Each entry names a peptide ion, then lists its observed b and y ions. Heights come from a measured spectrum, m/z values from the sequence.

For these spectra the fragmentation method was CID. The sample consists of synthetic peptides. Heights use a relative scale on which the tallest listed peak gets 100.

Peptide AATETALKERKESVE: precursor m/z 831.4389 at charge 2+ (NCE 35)
244.129, 1 "b_3"
247.129, 1 "y_2"
334.161, 1 "y_3"
373.172, 1 "b_4"
458.243, 1 "b_9(2+)"
463.203, 1 "y_4"
474.219, 2 "b_5"
502.772, 1 "y_8(2+)"
536.293, 1 "b_10(2+)"
545.257, 4 "b_6"
559.314, 1 "y_9(2+)"
591.298, 7 "y_5"
594.833, 6 "y_10(2+)"
600.341, 13 "b_11(2+)"
645.357, 16 "y_11(2+)"
658.341, 3 "b_7"
664.862, 18 "b_12(2+)"
708.378, 15 "b_13(2+)"
709.878, 3 "y_12(2+)"
747.400, 21 "y_6"
757.912, 100 "b_14(2+)"
760.402, 16 "y_13(2+)"
786.436, 3 "b_8"
795.920, 4 "y_14(2+)"
876.442, 21 "y_7"
915.478, 11 "b_9"
1004.537, 23 "y_8"
1071.579, 7 "b_10"
1117.621, 16 "y_9"
1188.658, 12 "y_10"
1199.674, 7 "b_11"
1289.706, 6 "y_11"
1328.717, 1 "b_12"
1415.749, 1 "b_13"
1418.749, 1 "y_12"
1519.796, 1 "y_13"

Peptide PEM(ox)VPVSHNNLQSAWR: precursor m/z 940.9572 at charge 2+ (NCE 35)
361.198, 4 "y_2"
374.138, 20 "b_3"
432.235, 2 "y_3"
447.213, 1 "b_8(2+)"
473.206, 18 "b_4"
494.752, 1 "y_8(2+)"
504.234, 1 "b_9(2+)"
519.267, 9 "y_4"
561.256, 1 "b_10(2+)"
570.259, 4 "b_5"
617.798, 1 "b_11(2+)"
647.326, 11 "y_5"
656.331, 1 "y_11(2+)"
669.328, 7 "b_6"
704.858, 36 "y_12(2+)"
725.343, 1 "b_13(2+)"
754.392, 6 "y_13(2+)"
756.360, 5 "b_7"
760.410, 5 "y_6"
827.910, 13 "y_14(2+)"
874.453, 8 "y_7"
892.431, 9 "y_15(2+)"
893.419, 6 "b_8"
988.496, 20 "y_8"
1007.461, 3 "b_9"
1121.504, 3 "b_10"
1125.555, 20 "y_9"
1212.587, 33 "y_10"
1234.589, 6 "b_11"
1311.655, 5 "y_11"
1362.647, 5 "b_12"
1408.708, 100 "y_12"
1449.679, 1 "b_13"
1507.776, 6 "y_13"
1520.716, 4 "b_14"
1654.812, 1 "y_14"
1706.796, 3 "b_15"
1783.854, 1 "y_15"

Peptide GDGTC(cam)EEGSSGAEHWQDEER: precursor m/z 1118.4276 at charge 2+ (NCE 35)
433.204, 35 "y_3"
491.155, 1 "b_5"
548.231, 18 "y_4"
620.198, 2 "b_6"
628.768, 1 "y_10(2+)"
676.290, 29 "y_5"
749.241, 4 "b_7"
806.262, 2 "b_8"
808.832, 7 "y_14(2+)"
844.816, 2 "b_16(2+)"
862.369, 93 "y_6"
873.354, 5 "y_15(2+)"
893.294, 2 "b_9"
953.369, 18 "y_16(2+)"
980.326, 2 "b_10"
999.428, 100 "y_7"
1003.893, 10 "y_17(2+)"
1037.348, 1 "b_11"
1128.470, 23 "y_8"
1199.508, 15 "y_9"
1237.427, 11 "b_13"
1256.529, 43 "y_10"
1343.561, 44 "y_11"
1374.486, 51 "b_14"
1430.593, 20 "y_12"
1487.615, 69 "y_13"
1560.566, 27 "b_15"
1616.657, 20 "y_14"
1688.624, 13 "b_16"
1745.700, 6 "y_15"
1803.651, 30 "b_17"
1905.730, 1 "y_16"
1932.694, 12 "b_18"

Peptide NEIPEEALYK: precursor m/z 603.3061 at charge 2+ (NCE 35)
244.093, 16 "b_2"
310.176, 1 "y_2"
312.174, 1 "y_5(2+)"
357.177, 47 "b_3"
376.695, 1 "y_6(2+)"
423.260, 1 "y_3"
425.221, 4 "y_7(2+)"
454.230, 1 "b_4"
481.763, 4 "y_8(2+)"
494.297, 1 "y_4"
546.285, 1 "y_9(2+)"
583.272, 1 "b_5"
623.340, 1 "y_5"
712.315, 1 "b_6"
752.383, 1 "y_6"
783.352, 1 "b_7"
849.435, 100 "y_7"
896.436, 1 "b_8"
962.519, 22 "y_8"
1059.499, 1 "b_9"
1091.562, 1 "y_9"

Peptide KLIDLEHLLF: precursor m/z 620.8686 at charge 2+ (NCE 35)
242.186, 1 "b_2"
279.170, 7 "y_2"
292.194, 1 "b_5(2+)"
355.270, 3 "b_3"
392.254, 1 "y_3"
425.245, 25 "b_7(2+)"
470.297, 6 "b_4"
481.787, 61 "b_8(2+)"
500.279, 1 "y_8(2+)"
529.313, 10 "y_4"
538.329, 100 "b_9(2+)"
583.381, 5 "b_5"
658.356, 3 "y_5"
712.424, 6 "b_6"
771.440, 5 "y_6"
849.483, 17 "b_7"
886.467, 4 "y_7"
962.567, 22 "b_8"
999.551, 6 "y_8"
1075.651, 2 "b_9"
1112.635, 5 "y_9"

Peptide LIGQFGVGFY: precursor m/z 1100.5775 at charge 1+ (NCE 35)
329.150, 2 "y_2"
386.171, 3 "y_3"
412.255, 3 "b_4"
485.239, 9 "y_4"
542.261, 16 "y_5"
559.324, 23 "b_5"
616.345, 11 "b_6"
689.329, 57 "y_6"
715.414, 67 "b_7"
772.435, 22 "b_8"
817.388, 13 "y_7"
874.409, 61 "y_8"
919.504, 100 "b_9"
987.493, 4 "y_9"

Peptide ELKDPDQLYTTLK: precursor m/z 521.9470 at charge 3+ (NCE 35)
147.113, 1 "y_1"
181.126, 1 "y_3(2+)"
186.118, 1 "b_3(2+)"
231.650, 1 "y_4(2+)"
243.134, 1 "b_2"
243.632, 1 "b_4(2+)"
260.197, 2 "y_2"
313.181, 10 "y_5(2+)"
349.671, 4 "b_6(2+)"
361.245, 4 "y_3"
369.723, 13 "y_6(2+)"
413.701, 2 "b_7(2+)"
433.753, 17 "y_7(2+)"
462.292, 24 "y_4"
470.243, 5 "b_8(2+)"
486.256, 1 "b_4"
491.266, 1 "y_8(2+)"
539.793, 3 "y_9(2+)"
551.774, 1 "b_9(2+)"
583.309, 1 "b_5"
597.306, 1 "y_10(2+)"
602.298, 1 "b_10(2+)"
625.356, 100 "y_5"
652.822, 1 "b_11(2+)"
661.354, 6 "y_11(2+)"
698.336, 3 "b_6"
709.364, 1 "b_12(2+)"
717.896, 1 "y_12(2+)"
738.440, 35 "y_6"
826.394, 1 "b_7"
866.498, 4 "y_7"
939.478, 1 "b_8"
981.525, 1 "y_8"
1193.605, 1 "y_10"

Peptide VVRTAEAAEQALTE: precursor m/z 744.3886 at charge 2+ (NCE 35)
249.108, 20 "y_2"
355.245, 6 "b_3"
362.192, 7 "y_3"
433.229, 6 "y_4"
456.293, 3 "b_4"
464.248, 2 "b_9(2+)"
527.330, 6 "b_5"
528.278, 8 "b_10(2+)"
561.288, 13 "y_5"
563.796, 35 "b_11(2+)"
620.338, 34 "b_12(2+)"
645.320, 2 "y_12(2+)"
656.373, 18 "b_6"
670.862, 100 "b_13(2+)"
690.330, 14 "y_6"
694.854, 1 "y_13(2+)"
727.410, 15 "b_7"
761.368, 4 "y_7"
798.447, 31 "b_8"
832.405, 6 "y_8"
927.489, 23 "b_9"
961.447, 3 "y_9"
1032.484, 1 "y_10"
1055.548, 27 "b_10"
1126.585, 35 "b_11"
1133.532, 4 "y_11"
1239.669, 75 "b_12"
1289.633, 1 "y_12"
1340.717, 1 "b_13"
1388.702, 1 "y_13"

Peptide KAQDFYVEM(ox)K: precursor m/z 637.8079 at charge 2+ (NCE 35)
200.139, 8 "b_2"
294.148, 41 "y_2"
328.198, 7 "b_3"
343.165, 1 "y_5(2+)"
377.182, 1 "b_6(2+)"
423.191, 10 "y_3"
426.716, 2 "b_7(2+)"
443.225, 70 "b_4"
474.213, 5 "y_7(2+)"
491.237, 3 "b_8(2+)"
522.259, 21 "y_4"
538.242, 3 "y_8(2+)"
564.755, 8 "b_9(2+)"
573.760, 15 "y_9(2+)"
590.293, 13 "b_5"
685.323, 22 "y_5"
753.357, 19 "b_6"
832.391, 95 "y_6"
852.425, 43 "b_7"
947.418, 28 "y_7"
981.468, 100 "b_8"
1075.476, 29 "y_8"
1128.503, 25 "b_9"
1146.514, 80 "y_9"

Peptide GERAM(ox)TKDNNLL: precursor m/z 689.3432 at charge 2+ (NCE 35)
245.186, 3 "y_2"
343.172, 18 "b_3"
359.229, 1 "y_3"
414.210, 9 "b_4"
453.211, 4 "b_8(2+)"
473.272, 7 "y_4"
482.742, 4 "y_8(2+)"
510.232, 12 "b_9(2+)"
518.261, 17 "y_9(2+)"
561.245, 51 "b_5"
567.254, 29 "b_10(2+)"
596.311, 31 "y_10(2+)"
623.796, 100 "b_11(2+)"
662.293, 28 "b_6"
716.394, 8 "y_6"
790.388, 29 "b_7"
817.441, 9 "y_7"
905.415, 39 "b_8"
964.477, 2 "y_8"
1019.457, 11 "b_9"
1035.514, 3 "y_9"
1133.500, 3 "b_10"
1191.615, 1 "y_10"

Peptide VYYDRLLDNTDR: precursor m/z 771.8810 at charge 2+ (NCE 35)
263.139, 1 "b_2"
290.146, 1 "y_2"
367.177, 1 "y_6(2+)"
391.194, 2 "y_3"
426.202, 2 "b_3"
462.253, 1 "b_7(2+)"
501.770, 30 "y_8(2+)"
505.237, 68 "y_4"
541.229, 4 "b_4"
559.283, 1 "y_9(2+)"
576.788, 1 "b_9(2+)"
620.263, 6 "y_5"
640.815, 3 "y_10(2+)"
697.330, 5 "b_5"
722.347, 1 "y_11(2+)"
733.348, 5 "y_6"
810.414, 2 "b_6"
846.432, 9 "y_7"
923.499, 5 "b_7"
1002.533, 1 "y_8"
1038.526, 100 "b_8"
1117.560, 1 "y_9"
1152.568, 2 "b_9"
1253.616, 2 "b_10"
1280.623, 1 "y_10"
1368.643, 27 "b_11"

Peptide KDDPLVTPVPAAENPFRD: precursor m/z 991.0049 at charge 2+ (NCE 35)
290.146, 1 "y_2"
359.156, 13 "b_3"
437.214, 1 "y_3"
456.209, 1 "b_4"
483.269, 1 "b_9(2+)"
508.743, 2 "y_9(2+)"
534.267, 5 "y_4"
558.278, 1 "y_10(2+)"
567.314, 1 "b_11(2+)"
569.293, 3 "b_5"
606.804, 1 "y_11(2+)"
648.310, 10 "y_5"
657.328, 1 "y_12(2+)"
668.361, 20 "b_6"
706.862, 1 "y_13(2+)"
724.375, 1 "b_14(2+)"
763.404, 1 "y_14(2+)"
769.409, 19 "b_7"
772.901, 1 "b_15(2+)"
777.353, 3 "y_6"
811.930, 18 "y_15(2+)"
846.436, 1 "b_16(2+)"
848.390, 4 "y_7"
866.462, 1 "b_8"
869.444, 3 "y_16(2+)"
919.427, 2 "y_8"
924.486, 16 "b_17(2+)"
926.957, 1 "y_17(2+)"
965.530, 14 "b_9"
1016.480, 45 "y_9"
1062.583, 1 "b_10"
1115.548, 4 "y_10"
1133.620, 2 "b_11"
1204.657, 2 "b_12"
1212.601, 100 "y_11"
1313.648, 90 "y_12"
1333.700, 6 "b_13"
1412.717, 15 "y_13"
1447.743, 3 "b_14"
1525.801, 2 "y_14"
1544.796, 1 "b_15"
1622.854, 37 "y_15"
1691.864, 1 "b_16"
1737.881, 4 "y_16"
1852.908, 2 "y_17"

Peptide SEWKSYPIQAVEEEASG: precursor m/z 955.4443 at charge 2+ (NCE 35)
363.151, 3 "y_4"
403.161, 7 "b_3"
492.194, 7 "y_5"
496.248, 1 "b_8(2+)"
531.256, 5 "b_4"
560.277, 1 "b_9(2+)"
595.796, 2 "b_10(2+)"
618.288, 8 "b_5"
621.236, 19 "y_6"
645.330, 4 "b_11(2+)"
709.851, 3 "b_12(2+)"
720.305, 16 "y_7"
754.367, 3 "y_14(2+)"
774.372, 7 "b_13(2+)"
781.352, 94 "b_6"
791.342, 17 "y_8"
838.894, 33 "b_14(2+)"
847.407, 51 "y_15(2+)"
874.412, 40 "b_15(2+)"
878.404, 5 "b_7"
917.928, 55 "b_16(2+)"
919.400, 38 "y_9"
991.488, 33 "b_8"
1032.484, 4 "y_10"
1119.547, 38 "b_9"
1129.537, 100 "y_11"
1190.584, 30 "b_10"
1289.652, 72 "b_11"
1292.600, 12 "y_12"
1379.633, 9 "y_13"
1418.695, 27 "b_12"
1507.728, 5 "y_14"
1547.738, 15 "b_13"
1676.780, 5 "b_14"
1693.807, 1 "y_15"
1747.817, 1 "b_15"

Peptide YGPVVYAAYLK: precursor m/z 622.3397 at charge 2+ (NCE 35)
221.092, 1 "b_2"
260.197, 1 "y_2"
283.171, 1 "y_5(2+)"
318.145, 2 "b_3"
414.237, 1 "y_7(2+)"
417.213, 7 "b_4"
423.260, 5 "y_3"
463.771, 1 "y_8(2+)"
494.297, 5 "y_4"
512.297, 100 "y_9(2+)"
516.282, 20 "b_5"
540.808, 5 "y_10(2+)"
565.334, 8 "y_5"
679.345, 4 "b_6"
728.398, 45 "y_6"
750.382, 3 "b_7"
821.419, 4 "b_8"
827.466, 33 "y_7"
926.535, 5 "y_8"
984.483, 2 "b_9"
1023.587, 7 "y_9"
1080.609, 4 "y_10"
1097.567, 3 "b_10"